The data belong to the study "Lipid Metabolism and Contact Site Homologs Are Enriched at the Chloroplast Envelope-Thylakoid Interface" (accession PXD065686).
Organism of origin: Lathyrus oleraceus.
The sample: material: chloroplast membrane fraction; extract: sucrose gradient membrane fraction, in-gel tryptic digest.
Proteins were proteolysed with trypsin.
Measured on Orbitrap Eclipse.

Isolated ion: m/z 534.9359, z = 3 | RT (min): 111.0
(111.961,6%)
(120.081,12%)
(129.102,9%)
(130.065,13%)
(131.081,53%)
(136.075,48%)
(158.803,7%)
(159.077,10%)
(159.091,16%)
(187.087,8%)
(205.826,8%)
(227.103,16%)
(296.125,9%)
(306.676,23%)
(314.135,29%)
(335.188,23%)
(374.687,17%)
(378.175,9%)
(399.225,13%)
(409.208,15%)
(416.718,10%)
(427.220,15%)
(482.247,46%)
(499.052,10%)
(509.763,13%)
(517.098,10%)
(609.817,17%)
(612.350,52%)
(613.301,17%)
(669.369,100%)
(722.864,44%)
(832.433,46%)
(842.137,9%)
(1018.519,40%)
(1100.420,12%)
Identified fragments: 612.350 is y5 | 306.676 is y5²⁺ | 669.369 is y6 +G | 335.188 is y6²⁺ | 832.433 is y7 +Y | 416.718 is y7²⁺ | 1018.519 is y8 +W | 509.763 is y8²⁺ | 609.817 is y10²⁺ +SI | 722.864 is y12²⁺ +PE | 482.247 is y12³⁺ | 159.077 is b2 +SA | 129.102 is y1-H2O | 131.081 is a2 | 227.103 is internal PE | 296.125 is internal PES-H2O | 314.135 is internal PES | 427.220 is internal PESI | 613.301 is internal PESIW | 136.075 is imm. Y | 159.091 is imm. W
Peptide call: SAPESIWYGPDRPK
Confidence: 90%
Other candidates: none
Precursor error: +1.3 ppm
Matched intensity: 81%
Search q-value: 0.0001
Observed mass: 1601.786 Da
Stretches of unproven order: S1-A2, P3-E4, S5-I6, P10-K14